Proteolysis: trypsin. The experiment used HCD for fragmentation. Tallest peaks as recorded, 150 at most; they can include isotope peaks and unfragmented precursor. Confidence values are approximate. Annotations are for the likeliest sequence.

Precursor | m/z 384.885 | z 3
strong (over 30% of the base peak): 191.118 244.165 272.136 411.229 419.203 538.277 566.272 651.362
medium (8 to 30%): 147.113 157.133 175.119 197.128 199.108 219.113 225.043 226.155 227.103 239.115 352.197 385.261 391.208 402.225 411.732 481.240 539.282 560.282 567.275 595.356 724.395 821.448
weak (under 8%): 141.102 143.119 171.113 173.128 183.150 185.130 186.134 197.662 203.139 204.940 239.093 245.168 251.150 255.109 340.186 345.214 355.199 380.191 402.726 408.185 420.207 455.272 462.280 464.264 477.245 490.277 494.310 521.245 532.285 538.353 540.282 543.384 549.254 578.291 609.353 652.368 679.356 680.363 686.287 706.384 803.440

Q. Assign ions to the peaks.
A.
m/z 244.165: y2
m/z 411.229: y7(2+)
m/z 191.118: a2
m/z 147.113: y1
m/z 219.113: b2
m/z 226.155: y2-18
m/z 411.732: y7(2+) 13C
m/z 595.356: y5
m/z 352.197: int(LHT)
m/z 821.448: y7
m/z 402.225: y7-18(2+)
m/z 724.395: y6
m/z 481.240: int(ELHT)
m/z 706.384: y6-18
m/z 578.291: int(PELHT)
m/z 464.264: y4-18
m/z 402.726: y7-18(2+) 13C
m/z 345.214: y3
m/z 380.191: int(ELH)
m/z 340.186: int(LPE)
m/z 477.245: int(PELH)
m/z 803.440: y7-18
m/z 245.168: y2 13C

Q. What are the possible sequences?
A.
- FALPELHTPK, very high